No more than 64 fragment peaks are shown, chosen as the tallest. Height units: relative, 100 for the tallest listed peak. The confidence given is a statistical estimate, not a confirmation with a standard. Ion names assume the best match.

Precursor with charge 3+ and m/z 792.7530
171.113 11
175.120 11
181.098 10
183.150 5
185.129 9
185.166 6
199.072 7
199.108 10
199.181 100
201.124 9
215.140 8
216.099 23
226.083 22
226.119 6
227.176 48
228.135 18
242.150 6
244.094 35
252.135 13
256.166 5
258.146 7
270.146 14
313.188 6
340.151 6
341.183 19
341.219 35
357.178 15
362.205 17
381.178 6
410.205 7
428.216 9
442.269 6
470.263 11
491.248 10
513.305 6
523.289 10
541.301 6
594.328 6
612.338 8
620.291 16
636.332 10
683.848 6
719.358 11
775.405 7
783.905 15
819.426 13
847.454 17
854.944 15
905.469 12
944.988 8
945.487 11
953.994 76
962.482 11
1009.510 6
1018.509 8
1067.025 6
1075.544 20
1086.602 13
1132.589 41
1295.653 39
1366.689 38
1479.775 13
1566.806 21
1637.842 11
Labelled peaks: 362.205 [y3 +SQK], 491.248 [y4 +E], 620.291 [y5 +E], 719.358 [y6 +V], 847.454 [y7 +K], 962.482 [y8 +D], 1132.589 [y10 +GL], 1295.653 [y11 +Y], 1366.689 [y12 +A], 683.848 [y12²⁺], 1479.775 [y13 +L], 1566.806 [y14 +S], 783.905 [y14²⁺], 1637.842 [y15 +A], 819.426 [y15²⁺], 854.944 [y16²⁺ +A], 905.469 [y17²⁺ +T], 953.994 [y18²⁺ +P], 1018.509 [y19²⁺ +E], 227.176 [b2 +II], 341.219 [b3 +N], 470.263 [b4 +E], 258.146 [y2-NH3], 944.988 [y18-H2O²⁺], 945.487 [y18-NH3²⁺], 1009.510 [y19-H2O²⁺], 1067.025 [y20-NH3²⁺], 199.181 [a2], 442.269 [a4], 171.113 [internal GL], 181.098 [internal PT-H2O], 185.129 [internal LA], 199.108 [internal PT], 201.124 [internal SL], 216.099 [internal SQ], 226.083 [internal NE-H2O], 228.135 [internal IN], 244.094 [internal NE], 252.135 [internal PTA-H2O], 270.146 [internal PTA], 341.183 [internal PTAA], 357.178 [internal INE], 428.216 [internal PTAAS], 541.301 [internal PTAASL]
Sequences that fit:
#1 IINEPTAASLAYGLDKVEESQK, probability 99%
Modified residues: none
Formula: C104H170N26O37
Mass error: +6.4 ppm
Matched intensity: 84%
Bonds covered: 17 of 21
Neutral mass: 2375.237 Da
Residues the ladder does not order: G13-L14, S20-K22

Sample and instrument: Conditions of this sample: material: groundwater filter biomass (0.2 µm); setting: karstic carbonate rock aquifer groundwater; extract: phenol-chloroform protein extract, in-gel tryptic digest. For digestion, trypsin was used. Fragmentation: HCD; instrument: Q Exactive HF.